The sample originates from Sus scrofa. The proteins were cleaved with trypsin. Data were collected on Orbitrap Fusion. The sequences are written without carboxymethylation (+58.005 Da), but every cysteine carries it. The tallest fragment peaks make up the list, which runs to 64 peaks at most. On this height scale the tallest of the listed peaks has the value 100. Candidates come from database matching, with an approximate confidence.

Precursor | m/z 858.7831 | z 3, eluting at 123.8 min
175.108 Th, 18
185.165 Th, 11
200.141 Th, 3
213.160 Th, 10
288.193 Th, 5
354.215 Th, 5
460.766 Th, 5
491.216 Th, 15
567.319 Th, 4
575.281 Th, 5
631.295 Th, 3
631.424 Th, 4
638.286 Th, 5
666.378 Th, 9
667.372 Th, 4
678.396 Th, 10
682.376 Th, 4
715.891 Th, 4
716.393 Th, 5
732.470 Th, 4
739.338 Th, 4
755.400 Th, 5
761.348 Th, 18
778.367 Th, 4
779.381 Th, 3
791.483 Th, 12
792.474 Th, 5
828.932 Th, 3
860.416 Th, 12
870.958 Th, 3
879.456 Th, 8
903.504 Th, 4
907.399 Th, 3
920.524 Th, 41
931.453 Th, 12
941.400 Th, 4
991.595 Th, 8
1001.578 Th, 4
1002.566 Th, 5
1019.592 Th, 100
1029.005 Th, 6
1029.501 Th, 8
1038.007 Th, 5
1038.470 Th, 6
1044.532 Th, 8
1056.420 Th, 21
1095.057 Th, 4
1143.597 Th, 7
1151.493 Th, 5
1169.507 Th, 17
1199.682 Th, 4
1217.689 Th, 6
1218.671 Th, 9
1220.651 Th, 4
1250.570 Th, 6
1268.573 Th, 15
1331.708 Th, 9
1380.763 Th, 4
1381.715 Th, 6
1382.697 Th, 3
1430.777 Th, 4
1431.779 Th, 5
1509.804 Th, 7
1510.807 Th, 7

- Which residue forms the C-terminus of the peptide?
  G (glycine).

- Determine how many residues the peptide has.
  Residue count: 24.

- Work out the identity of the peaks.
  175.108 = y2; 185.165 = internal-LV-CO; 213.160 = internal-LV; 288.193 = y3; 354.215 = b4; 460.766 = b9^2+; 491.216 = internal-PTYE; 567.319 = internal-PLNLE; 638.286 = internal-PTYEF; 678.396 = b7; 682.376 = b13-NH3^2+; 755.400 = b14^2+; 791.483 = b8; 828.932 = b15^2+; 870.958 = b16-NH3^2+; 879.456 = b16^2+; 903.504 = b9-NH3; 920.524 = b9; 991.595 = a10; 1001.578 = b10-H2O; 1002.566 = b10-NH3; 1019.592 = b10; 1029.005 = b19-H2O^2+; 1029.501 = b19-NH3^2+; 1038.007 = b19^2+; 1199.682 = b12-H2O; 1217.689 = b12; 1380.763 = b13; 1509.804 = b14; 1510.807 = b14 13C

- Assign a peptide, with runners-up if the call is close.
  KGPAPLNLEVPTYEFTSDDLVIVG
Chance of being right: 0.99
Other contenders: -

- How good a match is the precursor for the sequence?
  We calculate m/z 858.7828, so the error is +0.4 ppm.